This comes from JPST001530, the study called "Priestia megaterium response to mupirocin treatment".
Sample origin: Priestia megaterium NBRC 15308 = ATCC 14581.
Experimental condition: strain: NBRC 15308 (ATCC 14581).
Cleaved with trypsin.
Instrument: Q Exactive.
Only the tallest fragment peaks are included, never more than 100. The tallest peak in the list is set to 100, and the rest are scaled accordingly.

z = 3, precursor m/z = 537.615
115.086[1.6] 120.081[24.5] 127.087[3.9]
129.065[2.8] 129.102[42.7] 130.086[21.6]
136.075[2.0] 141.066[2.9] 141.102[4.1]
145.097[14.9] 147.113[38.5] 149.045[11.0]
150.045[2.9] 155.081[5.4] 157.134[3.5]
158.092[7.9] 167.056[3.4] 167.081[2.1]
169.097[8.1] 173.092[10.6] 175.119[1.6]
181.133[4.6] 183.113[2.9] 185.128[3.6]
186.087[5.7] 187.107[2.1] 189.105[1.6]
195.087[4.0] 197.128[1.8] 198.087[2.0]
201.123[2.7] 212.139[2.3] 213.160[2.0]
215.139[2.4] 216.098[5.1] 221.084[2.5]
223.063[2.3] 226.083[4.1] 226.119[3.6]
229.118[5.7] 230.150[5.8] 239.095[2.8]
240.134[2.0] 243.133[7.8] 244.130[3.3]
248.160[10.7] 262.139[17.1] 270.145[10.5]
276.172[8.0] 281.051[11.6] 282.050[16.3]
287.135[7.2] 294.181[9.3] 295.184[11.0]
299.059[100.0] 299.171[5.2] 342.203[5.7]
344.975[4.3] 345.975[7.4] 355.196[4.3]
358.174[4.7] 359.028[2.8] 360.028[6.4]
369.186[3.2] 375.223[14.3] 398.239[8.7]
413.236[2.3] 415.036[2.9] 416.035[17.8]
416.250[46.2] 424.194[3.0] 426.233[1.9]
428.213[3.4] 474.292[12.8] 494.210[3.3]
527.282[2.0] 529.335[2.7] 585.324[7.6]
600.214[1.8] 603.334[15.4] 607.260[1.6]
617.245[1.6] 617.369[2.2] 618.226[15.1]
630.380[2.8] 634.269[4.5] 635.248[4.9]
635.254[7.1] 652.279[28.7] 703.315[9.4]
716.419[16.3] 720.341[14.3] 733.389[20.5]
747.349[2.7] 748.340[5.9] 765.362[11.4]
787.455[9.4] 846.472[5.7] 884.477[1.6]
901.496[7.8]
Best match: TGHGANNLICTLPATK
Certainty: confident, 99%
Other possibilities: none found
Modified residues: none; Molecular formula: C68H115N21O22S; Monoisotopic mass: 1609.8246 Da; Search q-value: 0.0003; Order not shown by the fragments: T1-A5, P13-A14
Peak assignments: 147.11: y1 | 248.16: y2 | 416.25: y4 | 529.34: y5 | 630.38: y6 | 733.39: y7 | 846.47: y8 | 424.19: b5 | 652.28: b7 | 765.36: b8 | 129.10: y1-H2O | 130.09: y1-NH3 | 230.15: y2-H2O | 398.24: y4-H2O | 585.32: y11-H2O²⁺ | 141.07: b2-H2O | 634.27: b7-H2O | 635.25: b7-NH3 | 747.35: b8-H2O | 748.34: b8-NH3 | 270.15: internal PAT